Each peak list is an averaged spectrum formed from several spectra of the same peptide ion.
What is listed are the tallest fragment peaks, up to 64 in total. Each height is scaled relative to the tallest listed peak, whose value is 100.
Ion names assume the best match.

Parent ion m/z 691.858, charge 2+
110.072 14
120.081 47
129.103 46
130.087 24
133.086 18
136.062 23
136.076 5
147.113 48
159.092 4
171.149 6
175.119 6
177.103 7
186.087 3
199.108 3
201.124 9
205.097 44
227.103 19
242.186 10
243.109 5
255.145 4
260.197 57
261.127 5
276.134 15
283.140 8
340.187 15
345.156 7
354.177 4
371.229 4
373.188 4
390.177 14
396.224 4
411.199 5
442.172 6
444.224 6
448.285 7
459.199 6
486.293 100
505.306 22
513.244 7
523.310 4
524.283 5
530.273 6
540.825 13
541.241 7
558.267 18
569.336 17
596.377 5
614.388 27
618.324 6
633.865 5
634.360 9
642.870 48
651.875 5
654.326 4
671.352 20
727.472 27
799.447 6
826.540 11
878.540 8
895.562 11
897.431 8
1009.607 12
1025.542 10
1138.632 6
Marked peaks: y1 +K 147.113, y2 +I 260.197, y4 +PE 486.293, y5 +K 614.388, y6 +L 727.472, y7 +V 826.540, y11(2+) 618.324, b2 +FG 205.097, b3 +A 276.134, b4 +N 390.177, b8 897.431, y1-18 129.103, y1-17 130.087, y2-18 242.186, y3-18 371.229, y5-18 596.377, y8-98 895.562, y8-98(2+) 448.285, y9-98 1009.607, y9-98(2+) 505.306, y10-98(2+) 540.825, y11-98(2+) 569.336, b5-98 459.199, b6-98 558.267, b7-98 671.352, b8-98 799.447, b10-98 1025.542, b11-98 1138.632, a2 177.103, precursor-98(2+) 642.870, internal AN 186.087, internal PE-28 199.108, internal PE 227.103, internal GAN 243.109, internal PEI 340.187, imm F 120.081
Ranking:
1) FGANS[Phospho]VLKPEIK 99%
Elemental formula: C60H100N15O20P | Monoisotopic mass: 1381.7007 Da | Share of listed intensity explained: 79% | Bond coverage: 10 of 11 | Protein: Aerobic glycerol-3-phosphate dehydrogenase (glpD, P13035) | Protein positions: 125-136

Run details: This one is from Escherichia coli. Fragmentation was carried out by HCD.